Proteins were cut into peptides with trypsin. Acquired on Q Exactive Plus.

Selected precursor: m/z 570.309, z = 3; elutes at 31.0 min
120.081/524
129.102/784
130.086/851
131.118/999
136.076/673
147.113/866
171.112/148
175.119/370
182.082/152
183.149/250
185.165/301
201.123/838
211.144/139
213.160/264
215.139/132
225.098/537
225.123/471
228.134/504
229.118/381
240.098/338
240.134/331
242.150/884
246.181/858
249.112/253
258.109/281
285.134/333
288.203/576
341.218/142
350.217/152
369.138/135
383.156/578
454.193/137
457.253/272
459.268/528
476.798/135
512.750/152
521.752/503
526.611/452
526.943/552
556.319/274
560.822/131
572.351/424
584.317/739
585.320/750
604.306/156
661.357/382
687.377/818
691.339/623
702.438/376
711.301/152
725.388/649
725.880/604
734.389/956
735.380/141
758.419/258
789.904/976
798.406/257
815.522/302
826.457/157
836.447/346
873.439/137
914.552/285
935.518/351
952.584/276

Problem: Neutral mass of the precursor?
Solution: A neutral mass of 1707.905 Da follows from (m/z − 1.00728) × 3.

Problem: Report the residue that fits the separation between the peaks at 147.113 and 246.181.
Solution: Gap: 99.068 | Match: valine (V) | Residue mass: 99.068

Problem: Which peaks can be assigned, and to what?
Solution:
ion	m/z
y1-H2O+	129.102
y1-NH3+	130.086
y1+	147.113
b2-NH3+	225.123
b2+	242.150
y2+	246.181
y8++	476.798
y11-NH3++	661.357
y6+	702.438
y12-H2O++	725.388
y12-NH3++	725.880
y12++	734.389
y13-NH3++	789.904
y7+	815.522
y8+	952.584

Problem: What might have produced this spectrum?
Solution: {"LQEQEEHIETLIVK": "99%"}

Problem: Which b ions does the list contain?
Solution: b2.

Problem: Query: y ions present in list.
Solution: y1, y2, y6, y7, y8 and y12.

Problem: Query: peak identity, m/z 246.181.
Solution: That peak, m/z 246.181, is y2+: the last 2 residues (VK), charge 1+.

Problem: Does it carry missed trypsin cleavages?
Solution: Missed cleavages: none.